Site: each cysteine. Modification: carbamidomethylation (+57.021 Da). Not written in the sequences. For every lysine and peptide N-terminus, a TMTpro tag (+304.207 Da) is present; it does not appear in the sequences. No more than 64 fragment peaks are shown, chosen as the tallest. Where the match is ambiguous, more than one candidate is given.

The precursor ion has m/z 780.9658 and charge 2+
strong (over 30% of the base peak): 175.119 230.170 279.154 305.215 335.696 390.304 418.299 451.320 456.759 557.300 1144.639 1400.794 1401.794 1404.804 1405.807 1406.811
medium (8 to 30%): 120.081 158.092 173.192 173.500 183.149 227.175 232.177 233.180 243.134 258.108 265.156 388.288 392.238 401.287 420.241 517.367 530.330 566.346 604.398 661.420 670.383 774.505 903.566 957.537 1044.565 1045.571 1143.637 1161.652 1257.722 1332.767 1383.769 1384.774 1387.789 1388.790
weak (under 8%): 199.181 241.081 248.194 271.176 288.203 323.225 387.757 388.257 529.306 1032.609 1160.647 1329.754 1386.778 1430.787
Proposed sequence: IVSGLQEEILR (0.99)
Mods: only the fixed ones
Elemental formula: C63[13C]7H122N16[15N]2O21
Mass error: -2.4 ppm
Bonds covered: 9 of 10
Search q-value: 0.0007
Protein's organism: Rattus norvegicus
Neutral mass: 1559.917 Da
Residues the ladder does not order: Q6-E7
Peak labels: 175.119 [y1] | 288.203 [y2] | 401.287 [y3] | 530.330 [y4] | 957.537 [y8] | 1044.565 [y9] | 1143.637 [y10] | 418.299 [b1] | 517.367 [b2] | 604.398 [b3] | 661.420 [b4] | 774.505 [b5] | 1160.647 [b8] | 158.092 [y1-17] | 271.176 [y2-17] | 390.304 [a1] | 305.215 [intact tag]

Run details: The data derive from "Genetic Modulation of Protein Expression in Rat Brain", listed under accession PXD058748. The analysed material came from Rattus norvegicus. Sample details: material: whole brain. Digestion of the proteins employed trypsin. Instrument: Orbitrap Fusion (fragmentation by HCD).